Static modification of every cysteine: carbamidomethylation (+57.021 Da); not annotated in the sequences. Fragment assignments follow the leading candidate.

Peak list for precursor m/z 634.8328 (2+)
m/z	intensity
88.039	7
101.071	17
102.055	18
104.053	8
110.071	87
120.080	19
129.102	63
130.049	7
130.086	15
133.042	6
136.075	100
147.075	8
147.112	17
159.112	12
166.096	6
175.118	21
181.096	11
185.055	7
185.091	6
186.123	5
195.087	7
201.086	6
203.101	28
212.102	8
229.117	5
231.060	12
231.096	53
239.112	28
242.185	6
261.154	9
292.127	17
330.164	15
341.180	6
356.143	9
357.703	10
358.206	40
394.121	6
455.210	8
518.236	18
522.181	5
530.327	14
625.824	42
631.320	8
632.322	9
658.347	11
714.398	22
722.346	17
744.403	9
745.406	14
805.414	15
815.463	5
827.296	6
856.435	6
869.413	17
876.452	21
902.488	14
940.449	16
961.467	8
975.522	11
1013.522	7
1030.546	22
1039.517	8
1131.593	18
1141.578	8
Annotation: 175.118 (y1) | 530.327 (y4) | 815.463 (y7) | 902.488 (y8) | 1030.546 (y9) | 1131.593 (y10) | 239.112 (b2) | 1013.522 (y9-NH3) | 625.824 (parent-H2O^2+) | 88.039 (imm D) | 101.071 (imm Q) | 102.055 (imm E) | 110.071 (imm H)
Top candidate: HTQSGLDLLER
Match confidence: near certain
Modifications: none
Molecular formula: C53H89N17O19
Calculated monoisotopic mass: 1267.6521 Da
Cleavages seen: 6 of 10
Source protein: Thyroid hormone receptor interactor 10 (TRIP10, A0A671TZK2)
Organism: Sparus aurata
Observed mass: 1267.651 Da
Likely interfering peptide: DDYQLICPNK/2 at m/z 633.30, with 147.112 (y1) | 231.060 (b2) | 261.154 (y2) | 358.206 (y3) | 394.121 (b3) | 518.236 (y4) | 522.181 (b4) | 631.320 (y5) | 744.403 (y6)

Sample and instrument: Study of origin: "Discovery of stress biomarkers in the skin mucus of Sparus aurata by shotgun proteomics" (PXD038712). Sample species: Sparus aurata. Sample details: material: skin mucus; treatment: hypoxia. For digestion, trypsin was used. Instrument used: Q Exactive.